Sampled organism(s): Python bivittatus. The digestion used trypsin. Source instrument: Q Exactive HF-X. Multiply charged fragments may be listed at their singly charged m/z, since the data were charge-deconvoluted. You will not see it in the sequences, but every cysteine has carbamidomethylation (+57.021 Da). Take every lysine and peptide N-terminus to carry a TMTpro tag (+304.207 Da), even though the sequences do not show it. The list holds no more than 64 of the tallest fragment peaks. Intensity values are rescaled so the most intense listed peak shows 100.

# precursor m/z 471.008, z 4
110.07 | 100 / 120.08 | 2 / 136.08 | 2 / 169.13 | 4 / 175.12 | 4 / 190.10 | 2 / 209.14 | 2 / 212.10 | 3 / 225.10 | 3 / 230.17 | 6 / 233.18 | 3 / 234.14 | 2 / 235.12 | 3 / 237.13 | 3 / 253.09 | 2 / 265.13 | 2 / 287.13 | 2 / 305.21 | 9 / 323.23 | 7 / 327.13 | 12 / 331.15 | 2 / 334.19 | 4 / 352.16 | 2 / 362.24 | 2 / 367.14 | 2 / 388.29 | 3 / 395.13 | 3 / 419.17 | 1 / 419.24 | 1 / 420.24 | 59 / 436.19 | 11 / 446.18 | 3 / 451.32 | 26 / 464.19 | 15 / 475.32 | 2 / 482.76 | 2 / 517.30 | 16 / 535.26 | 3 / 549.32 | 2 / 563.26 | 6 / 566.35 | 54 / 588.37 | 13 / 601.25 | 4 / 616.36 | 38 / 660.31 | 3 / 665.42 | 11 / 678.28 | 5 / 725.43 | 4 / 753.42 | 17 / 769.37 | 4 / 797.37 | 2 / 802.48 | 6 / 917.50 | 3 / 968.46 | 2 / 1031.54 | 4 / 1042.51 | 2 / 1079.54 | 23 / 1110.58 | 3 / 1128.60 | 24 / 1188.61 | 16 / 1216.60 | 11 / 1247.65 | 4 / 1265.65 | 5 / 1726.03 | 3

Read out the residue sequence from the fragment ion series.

Precursor m/z 471.008 at 4+ works out to 1880.003 Da neutral mass.

y-ion series, C-terminus onward, starting at 19.018 (water plus a proton):
y1 451.32: +432.30 = K(+304.21)
y2 566.35: +115.03 = a gap consistent with D
y3 665.42: +99.07 = V
y4 802.48: +137.06 = H
y5 917.50: +115.02 = D
y6 1031.54: +114.04 = N
y7 1128.60: +97.06 = P
y8 1265.65: +137.05 = H
What is left from the last y ion to MH+: 615.36 = a gap, not read here

b fragments, read from the N-terminus, starting with one proton (1.007):
b1 420.24: +419.23 = D with the terminal +304.21
b2 517.30: +97.06 = P
b3 616.36: +99.06 = V
b4 753.42: +137.06 = H
b? 1079.54: +326.12 = a gap consistent with Y + Y
b? 1216.60: +137.06 = H
Subtract the last b ion from the whole peptide (MH+, less water): 646.40 = a gap, not read here

Putting the steps together: DPVHPNDHV[115.03]K. This is not a full sequence.

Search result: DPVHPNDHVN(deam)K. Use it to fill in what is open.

The gap of 115.03 is N(deam), calculated 115.027.
The whole peptide comes to 1880.004 Da, against 1880.003 measured.

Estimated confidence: 0.99
Annotated peaks: [(110.07, "immonium H"), (420.24, "b1"), (566.35, "y2"), (616.36, "b3"), (451.32, "y1"), (1128.60, "y7"), (1079.54, "b7"), (753.42, "b4"), (1188.61, "a8"), (517.30, "b2"), (464.19, "internal HPND"), (588.37, "a3"), (327.13, "internal PND"), (665.42, "y3"), (1216.60, "b8"), (305.21, "whole tag"), (563.26, "internal PNDHV"), (802.48, "y4"), (1265.65, "y8"), (678.28, "internal PNDHVN(deam)"), (1247.65, "y8-H2O"), (1031.54, "y6"), (334.19, "internal PVH"), (725.43, "a4"), (660.31, "internal PVHPND"), (235.12, "internal HP"), (1110.58, "y7-H2O"), (237.13, "internal VH"), (212.10, "internal PN"), (917.50, "y5"), (225.10, "internal DH-CO"), (253.09, "internal DH"), (209.14, "internal VH-CO"), (367.14, "internal NDH"), (352.16, "internal DHV"), (549.32, "y2-NH3"), (482.76, "b6++")]